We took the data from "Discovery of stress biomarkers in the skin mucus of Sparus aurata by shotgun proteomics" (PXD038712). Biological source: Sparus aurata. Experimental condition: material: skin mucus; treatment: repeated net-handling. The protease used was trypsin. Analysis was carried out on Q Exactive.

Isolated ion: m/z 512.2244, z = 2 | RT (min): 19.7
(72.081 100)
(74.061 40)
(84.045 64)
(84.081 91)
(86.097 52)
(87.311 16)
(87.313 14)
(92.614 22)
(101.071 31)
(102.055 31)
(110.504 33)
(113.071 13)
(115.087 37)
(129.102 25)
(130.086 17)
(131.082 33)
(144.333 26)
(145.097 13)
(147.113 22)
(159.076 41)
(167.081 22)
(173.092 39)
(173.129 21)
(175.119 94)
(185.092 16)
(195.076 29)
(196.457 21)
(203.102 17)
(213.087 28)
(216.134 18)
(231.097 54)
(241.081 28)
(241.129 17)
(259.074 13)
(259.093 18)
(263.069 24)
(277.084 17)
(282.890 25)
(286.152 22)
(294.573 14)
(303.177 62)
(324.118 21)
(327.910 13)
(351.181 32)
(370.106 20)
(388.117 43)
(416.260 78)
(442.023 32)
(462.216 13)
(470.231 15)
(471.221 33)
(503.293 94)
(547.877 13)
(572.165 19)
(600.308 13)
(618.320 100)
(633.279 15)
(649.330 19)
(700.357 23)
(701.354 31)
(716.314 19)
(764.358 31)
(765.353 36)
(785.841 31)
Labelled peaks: {"y1": 175.119, "y2": 303.177, "y3": 416.260, "y4": 503.293, "y5": 618.320, "y6": 765.353, "b2": 259.093, "y2-NH3": 286.152, "y5-H2O": 600.308, "y6-CH4SO": 701.354, "b2-H2O": 241.081, "b3-H2O": 388.117, "a1": 102.055, "a2": 231.097, "immonium E-H2O": 84.045, "immonium L/I": 86.097, "immonium Q": 101.071}
Match: EEM(+15.99)DSLQR 0.99
Formula: C39H66N12O18S; Explained intensity: 41%; Bond coverage: 6 of 7; Protein match: Golgin A3 (GOLGA3, A0A671TGZ9); Location: 1476-1483; Species: Sparus aurata; Order not fixed by the main ion series: none